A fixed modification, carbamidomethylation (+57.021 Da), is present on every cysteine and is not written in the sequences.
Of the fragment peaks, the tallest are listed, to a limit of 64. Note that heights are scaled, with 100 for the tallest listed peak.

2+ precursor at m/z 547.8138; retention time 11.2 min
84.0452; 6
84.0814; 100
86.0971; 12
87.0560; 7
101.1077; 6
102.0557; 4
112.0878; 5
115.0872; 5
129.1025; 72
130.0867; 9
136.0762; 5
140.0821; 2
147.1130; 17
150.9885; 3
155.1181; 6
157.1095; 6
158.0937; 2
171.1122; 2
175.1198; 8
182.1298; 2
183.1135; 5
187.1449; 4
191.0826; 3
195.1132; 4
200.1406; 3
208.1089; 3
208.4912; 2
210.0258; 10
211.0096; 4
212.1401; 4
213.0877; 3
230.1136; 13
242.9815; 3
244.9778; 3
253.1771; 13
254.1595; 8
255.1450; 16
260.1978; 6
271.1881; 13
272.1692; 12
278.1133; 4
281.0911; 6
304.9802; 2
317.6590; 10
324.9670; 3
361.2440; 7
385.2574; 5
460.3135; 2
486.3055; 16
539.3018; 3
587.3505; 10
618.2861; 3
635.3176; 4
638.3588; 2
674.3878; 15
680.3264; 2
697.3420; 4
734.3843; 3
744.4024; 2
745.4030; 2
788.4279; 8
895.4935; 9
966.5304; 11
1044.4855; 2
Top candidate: KAGTYNVTLK
Conf.: firm, 99%
Mods: none; Chemical formula: C49H83N13O15; Theoretical neutral mass: 1093.6132 Da; Explained intensity: 53%; Cleavages seen: 6 of 9; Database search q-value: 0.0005; Precursor neutral mass: 1093.613 Da; Residues whose order the peaks leave open: G3-N6
Peak assignments: 147.1130 [y1], 260.1978 [y2], 361.2440 [y3], 460.3135 [y4], 895.4935 [y8], 966.5304 [y9], 200.1406 [b2], 635.3176 [b6], 734.3843 [b7], 129.1025 [y1-H2O], 130.0867 [y1-NH3], 182.1298 [b2-H2O], 183.1135 [b2-NH3], 618.2861 [b6-NH3], 101.1077 [a1], 539.3018 [precursor-NH3++], 84.0814 [immonium K-NH3], 86.0971 [immonium L/I], 87.0560 [immonium N], 136.0762 [immonium Y]

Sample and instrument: Protease for the digest: trypsin. Precursors were fragmented using HCD; instrument: Q Exactive HF.